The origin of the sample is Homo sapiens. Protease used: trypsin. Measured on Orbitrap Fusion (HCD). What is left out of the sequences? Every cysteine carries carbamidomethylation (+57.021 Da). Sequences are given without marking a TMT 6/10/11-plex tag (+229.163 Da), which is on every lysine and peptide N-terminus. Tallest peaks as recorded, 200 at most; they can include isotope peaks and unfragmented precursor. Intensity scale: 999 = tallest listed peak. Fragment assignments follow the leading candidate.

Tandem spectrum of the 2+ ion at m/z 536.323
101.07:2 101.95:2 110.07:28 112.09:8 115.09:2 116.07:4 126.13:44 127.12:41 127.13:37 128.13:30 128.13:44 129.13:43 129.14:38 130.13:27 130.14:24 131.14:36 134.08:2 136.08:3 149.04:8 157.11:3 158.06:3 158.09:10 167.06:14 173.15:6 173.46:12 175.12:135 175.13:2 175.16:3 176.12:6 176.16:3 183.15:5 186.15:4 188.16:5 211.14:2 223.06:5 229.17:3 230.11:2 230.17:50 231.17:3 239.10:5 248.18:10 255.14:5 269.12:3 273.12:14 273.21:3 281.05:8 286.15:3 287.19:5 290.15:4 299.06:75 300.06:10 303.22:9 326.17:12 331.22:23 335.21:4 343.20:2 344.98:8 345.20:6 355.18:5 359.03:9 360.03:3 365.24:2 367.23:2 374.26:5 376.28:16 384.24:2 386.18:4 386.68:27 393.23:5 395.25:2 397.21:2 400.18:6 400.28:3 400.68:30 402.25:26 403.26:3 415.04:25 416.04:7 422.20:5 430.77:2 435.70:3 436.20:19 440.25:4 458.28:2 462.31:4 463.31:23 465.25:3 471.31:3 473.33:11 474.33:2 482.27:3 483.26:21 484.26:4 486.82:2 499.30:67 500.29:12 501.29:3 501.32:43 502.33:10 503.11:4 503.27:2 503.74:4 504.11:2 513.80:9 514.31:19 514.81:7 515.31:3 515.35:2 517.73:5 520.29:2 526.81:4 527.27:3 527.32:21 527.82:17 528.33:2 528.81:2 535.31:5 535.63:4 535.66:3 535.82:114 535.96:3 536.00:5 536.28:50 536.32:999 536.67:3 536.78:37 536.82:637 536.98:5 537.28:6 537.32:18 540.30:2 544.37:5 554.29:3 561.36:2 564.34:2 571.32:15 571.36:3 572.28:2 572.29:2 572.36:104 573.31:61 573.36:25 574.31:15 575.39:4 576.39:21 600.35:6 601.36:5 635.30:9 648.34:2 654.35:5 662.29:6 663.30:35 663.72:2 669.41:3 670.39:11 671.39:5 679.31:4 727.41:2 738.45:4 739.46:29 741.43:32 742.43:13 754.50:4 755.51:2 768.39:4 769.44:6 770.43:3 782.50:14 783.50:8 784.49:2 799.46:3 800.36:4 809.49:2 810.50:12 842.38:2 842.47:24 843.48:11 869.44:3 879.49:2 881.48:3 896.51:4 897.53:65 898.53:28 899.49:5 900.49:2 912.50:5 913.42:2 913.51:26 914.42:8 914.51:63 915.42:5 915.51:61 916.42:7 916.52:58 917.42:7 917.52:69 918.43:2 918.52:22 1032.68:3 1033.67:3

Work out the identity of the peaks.
536.32 parent^2; 536.82 parent^2 isotope; 175.12 y1; 572.36 b4; 897.53 b7; 230.17 whole tag; 128.13 reporter; 126.13 reporter; 501.32 b3; 129.13 reporter; 127.12 reporter; 129.14 reporter; 127.13 reporter; 131.14 reporter; 741.43 y7; 128.13 reporter; 898.53 b7 isotope; 130.13 reporter; 402.25 b2; 573.36 b4 isotope; 130.14 reporter; 331.22 b1; 483.26 y4-17; 527.32 parent-18^2; 537.32 parent^2 2nd isotope; 527.82 parent-18^2 isotope; 571.32 y5; 782.50 b6; 273.12 y2-17; 742.43 y7 isotope; 500.29 y4; 326.17 int. PLD; 670.39 y6; 473.33 a3; 158.09 y1-17; 502.33 b3 isotope; 303.22 a1; 112.09 Imm-R-17; 783.50 b6 isotope; 176.12 y1 isotope; 671.39 y6 isotope; 544.37 a4; 374.26 a2; 754.50 a6; 484.26 y4-17 isotope; 290.15 y2; 482.27 y4-18; 554.29 y5-17; 231.17 whole tag isotope; 501.29 y4 isotope; 403.26 b2 isotope; 669.41 b5; 157.11 y1-18; 384.24 b2-18; 474.33 a3 isotope; 397.21 int. APLD; 755.51 a6 isotope

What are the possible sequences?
{"TAVAPLDR": "99%"}

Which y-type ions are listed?
y1, y2, y4, y5, y6 and y7.

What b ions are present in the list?
b1, b2, b3, b4, b5, b6 and b7.

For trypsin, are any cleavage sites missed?
No, none.